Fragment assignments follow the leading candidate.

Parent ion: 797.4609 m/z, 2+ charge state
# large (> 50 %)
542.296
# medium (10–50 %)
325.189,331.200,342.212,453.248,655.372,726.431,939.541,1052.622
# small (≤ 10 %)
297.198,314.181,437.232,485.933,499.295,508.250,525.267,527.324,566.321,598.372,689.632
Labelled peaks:
y3 +IQA 331.200
y5 +PN 542.296
y6 +L 655.372
b5 527.324
b6 +A 598.372
b7 +Q 726.431
b10 +GGV 939.541
b11 +L 1052.622
y5-NH3 525.267
int LPN 325.189
int PNIQ 453.248
Rank 1: GRVTIAQGGVLPNIQA (highly likely)
Theoretical neutral mass: 1592.8998 Da; Precursor error: +4.6 ppm; Explained intensity: 81%; Cleavages seen: 6 of 15; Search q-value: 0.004; Measured neutral mass: 1592.907 Da; Stretches of unproven order: G1-I5, G8-V10, P12-N13, I14-A16

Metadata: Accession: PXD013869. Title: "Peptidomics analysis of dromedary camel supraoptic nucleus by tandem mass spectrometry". The sample was obtained from Camelus dromedarius. Supraoptic nucleus extracted in aqueous 2,5-dihydroxybenzoic acid; extracts pooled by season, fractionated on C18 HPLC (HFBA) every 2 min; selected fractions analysed by nano-LC (PepMap C18, formic acid/acetonitrile) MS/MS on Bruker Impact HD with CaptiveSpray. Sample conditions: run type: fraction series; material: supraoptic nucleus; setting: winter; extract: aqueous 2,5-dihydroxybenzoic acid extract, C18 HPLC fraction. No protease digestion was performed before the peptides were measured. What were the spectra measured on? impact HD.